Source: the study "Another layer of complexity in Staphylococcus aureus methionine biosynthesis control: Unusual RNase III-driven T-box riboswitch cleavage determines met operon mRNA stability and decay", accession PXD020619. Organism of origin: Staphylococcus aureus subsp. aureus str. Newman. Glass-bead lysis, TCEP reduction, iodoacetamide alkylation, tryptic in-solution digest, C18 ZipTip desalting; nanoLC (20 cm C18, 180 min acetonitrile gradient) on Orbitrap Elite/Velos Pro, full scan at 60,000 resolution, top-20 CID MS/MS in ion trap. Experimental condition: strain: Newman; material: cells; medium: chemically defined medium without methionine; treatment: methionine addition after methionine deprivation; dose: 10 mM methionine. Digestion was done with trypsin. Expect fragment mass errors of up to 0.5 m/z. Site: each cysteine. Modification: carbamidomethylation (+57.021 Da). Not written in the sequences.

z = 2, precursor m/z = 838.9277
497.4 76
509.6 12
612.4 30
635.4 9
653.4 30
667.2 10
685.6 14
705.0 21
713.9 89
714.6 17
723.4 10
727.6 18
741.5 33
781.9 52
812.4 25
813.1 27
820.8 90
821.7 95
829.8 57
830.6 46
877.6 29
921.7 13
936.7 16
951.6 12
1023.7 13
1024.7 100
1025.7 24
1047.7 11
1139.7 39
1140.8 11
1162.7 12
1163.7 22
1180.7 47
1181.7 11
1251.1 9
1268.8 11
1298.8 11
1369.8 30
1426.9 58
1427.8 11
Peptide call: NK(+8.01)GTEDFK(+8.01)EDAIQR(+10.01) [99%]
PTMs: a heavy SILAC label on K2, a heavy SILAC label on K8 and a heavy SILAC label on R14
Precursor mass error: +1.9 ppm
Explained intensity: 67%
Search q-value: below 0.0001
Protein match: Allophanate hydrolase subunit 2 (NWMN_0686, A0A0H3KF20)
Order not shown by the fragments: A11-R14
Peak identities: y4 497.4, y5 612.4, b6-H2O 635.4, b6 653.4, y11^2+ 685.6, y12-H2O^2+ 705.0, y12^2+ 713.9, y6 741.5, y13^2+ 781.9, p-H2O^2+ 829.8, y7 877.6, b8 936.7, y8 1024.7, y8 M+1 1025.7, b9-H2O 1047.7, y9 1139.7, y9 M+1 1140.8, b10-H2O 1162.7, b10-NH3 1163.7, b10 1180.7, b10 M+1 1181.7, y10 1268.8, y11 1369.8, y12 1426.9, y12 M+1 1427.8